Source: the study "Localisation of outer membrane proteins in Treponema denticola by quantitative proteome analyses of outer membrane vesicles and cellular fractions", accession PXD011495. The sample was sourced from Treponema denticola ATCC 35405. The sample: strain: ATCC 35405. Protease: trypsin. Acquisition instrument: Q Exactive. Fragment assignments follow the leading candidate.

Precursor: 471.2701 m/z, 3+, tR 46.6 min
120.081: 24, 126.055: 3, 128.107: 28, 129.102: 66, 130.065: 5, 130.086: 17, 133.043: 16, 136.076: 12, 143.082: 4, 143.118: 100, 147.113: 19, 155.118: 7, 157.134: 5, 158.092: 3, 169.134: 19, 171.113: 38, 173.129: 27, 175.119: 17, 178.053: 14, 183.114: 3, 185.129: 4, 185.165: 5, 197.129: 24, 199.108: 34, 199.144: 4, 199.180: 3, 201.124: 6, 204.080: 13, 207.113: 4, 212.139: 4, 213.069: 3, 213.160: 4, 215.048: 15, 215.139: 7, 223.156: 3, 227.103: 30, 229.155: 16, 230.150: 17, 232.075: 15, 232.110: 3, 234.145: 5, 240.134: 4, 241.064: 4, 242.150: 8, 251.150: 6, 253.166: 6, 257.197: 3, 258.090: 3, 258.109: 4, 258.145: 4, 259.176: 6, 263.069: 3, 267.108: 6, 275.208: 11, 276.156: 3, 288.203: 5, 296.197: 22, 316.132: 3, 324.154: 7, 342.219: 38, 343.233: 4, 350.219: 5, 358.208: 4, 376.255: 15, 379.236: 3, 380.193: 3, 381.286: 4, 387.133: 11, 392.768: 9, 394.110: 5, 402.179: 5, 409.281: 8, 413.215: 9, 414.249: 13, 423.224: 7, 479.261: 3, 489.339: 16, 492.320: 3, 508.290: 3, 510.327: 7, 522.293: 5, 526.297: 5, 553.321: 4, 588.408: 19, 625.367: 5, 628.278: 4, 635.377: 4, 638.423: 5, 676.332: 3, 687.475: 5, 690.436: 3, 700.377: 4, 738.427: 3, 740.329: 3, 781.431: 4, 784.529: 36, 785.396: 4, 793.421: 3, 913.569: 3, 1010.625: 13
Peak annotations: 147.113 y1; 275.208 y2; 376.255 y3; 489.339 y4; 588.408 y5; 687.475 y6; 784.529 y7; 392.768 y7 2+; 913.569 y8; 1010.625 y9; 171.113 b2; 242.150 b3; 402.179 b4; 628.278 b6; 129.102 y1-H2O; 130.086 y1-NH3; 257.197 y2-H2O; 143.118 a2; 296.197 internal PVV; 324.154 internal PEP; 343.233 internal LTK; 387.133 internal C[Carbamidomethyl]PE; 409.281 internal PVVL; 423.224 internal PEPV; 510.327 internal PVVLT; 522.293 internal PEPVV; 635.377 internal PEPVVL; 638.423 internal PVVLTK; 133.043 Imm-C(cam)
Rank 1: GLAC[Carbamidomethyl]PEPVVLTKK - 0.99
PTMs: carbamidomethylation on C4; Molecular formula: C63H110N16O18S; Calculated mass: 1410.7905 Da; Precursor error: -1.4 ppm; Bond coverage: 11 of 12; Taxon: Treponema denticola; Measured neutral mass: 1410.788 Da; Order taken from the database: G1-L2